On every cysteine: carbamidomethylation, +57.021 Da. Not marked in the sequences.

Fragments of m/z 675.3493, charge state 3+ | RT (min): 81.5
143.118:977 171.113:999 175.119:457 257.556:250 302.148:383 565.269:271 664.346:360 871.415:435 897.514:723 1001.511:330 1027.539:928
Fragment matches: a2+ 143.118, b2+ 171.113, y1+ 175.119, PGF internal 302.148, y5+ 565.269, y6+ 664.346, y9+ 1001.511
ID: AVIPGFVDSHSHLVFAGDR
Assignment confidence: 0.90
Other contenders: none in contention
Modifications: none
Intensity explained: 62%
Backbone bonds with an ion: 5 of 18
From protein: Imidazolonepropionase (hutI, A0ACD4B7A1)
Protein positions: 59-77
Measured neutral mass: 2023.026 Da

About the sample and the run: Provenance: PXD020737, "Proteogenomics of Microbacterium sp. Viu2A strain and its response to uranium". Derived from Microbacterium sp. The protease here was trypsin. Measurements were performed with Q Exactive HF as the instrument.